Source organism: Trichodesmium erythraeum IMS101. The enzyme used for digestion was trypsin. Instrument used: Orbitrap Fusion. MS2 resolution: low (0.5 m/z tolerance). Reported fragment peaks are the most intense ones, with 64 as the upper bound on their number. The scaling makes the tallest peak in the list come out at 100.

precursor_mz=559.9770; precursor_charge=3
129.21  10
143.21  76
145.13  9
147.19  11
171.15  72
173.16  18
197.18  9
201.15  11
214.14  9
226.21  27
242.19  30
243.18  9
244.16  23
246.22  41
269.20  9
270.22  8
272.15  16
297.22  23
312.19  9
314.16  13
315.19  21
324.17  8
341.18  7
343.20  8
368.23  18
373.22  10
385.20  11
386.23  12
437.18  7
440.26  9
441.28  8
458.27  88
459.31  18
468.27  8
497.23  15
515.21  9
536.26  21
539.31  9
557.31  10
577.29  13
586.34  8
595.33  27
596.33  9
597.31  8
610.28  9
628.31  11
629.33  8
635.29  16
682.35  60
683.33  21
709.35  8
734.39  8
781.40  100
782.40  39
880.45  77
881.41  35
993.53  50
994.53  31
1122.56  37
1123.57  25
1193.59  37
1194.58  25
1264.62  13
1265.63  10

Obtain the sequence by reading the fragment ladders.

The precursor ion at m/z 559.9770 carries charge 3+, so its neutral mass is 1676.909 Da.

y series from the C-terminal end, starting value H2O + H+ (19.018):
y1 147.19: +128.17 = K/Q
y2 246.22: +99.03 = V
y4 458.27: +212.05 = possibly D + P, or L/I + V (order not shown)
y5 595.33: +137.06 = H
y6 682.35: +87.02 = S
y7 781.40: +99.05 = V
y8 880.45: +99.05 = V
y9 993.53: +113.08 = L/I
y10 1122.56: +129.03 = E
y11 1193.59: +71.03 = A
y12 1264.62: +71.03 = A
Between the last y ion and the whole peptide (MH+): 413.30 = a gap of unknown composition

b fragments, read from the N-terminus, starting with one proton (1.007):
b2 171.15: +170.14 = possibly A + V, or G + L/I (order not shown)
b3 242.19: +71.04 = A

Between the cleavages of b 242.19 and y 1264.62, by the precursor mass: 172.11 = possibly A + T, or D + G (order not shown)

These steps get as far as [gap 170.14]A[gap 172.11]AAELVVSH[gap 212.05]V(K/Q), leaving the gaps open. Read L as L or I.

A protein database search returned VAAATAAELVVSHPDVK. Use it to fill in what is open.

170.14 = VA (calculated 170.106)
172.11 = AT (calculated 172.085)
212.05 = PD (calculated 212.080)
Peptide mass: 1676.910 Da (calculated).

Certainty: 99%
Explained peaks: a2 143.21 | y1 147.19 | b2 171.15 | a3 214.14 | b3 242.19 | y2 246.22 | b8++ or y3-H2O 343.20 | a5 386.23 | y4-H2O or b10-H2O++ 440.26 | y4 458.27 | y4 isotope 459.31 | y9++ 497.23 | y5-H2O 577.29 | y5 595.33 | y5 isotope 596.33 | y6 682.35 | y7 781.40 | y7 isotope 782.40 | y8 880.45 | y8 isotope 881.41 | y9 993.53 | y9 isotope 994.53 | y10 1122.56 | y10 isotope 1123.57 | y11 1193.59 | y11 isotope 1194.58 | y12 1264.62 | y12 isotope 1265.63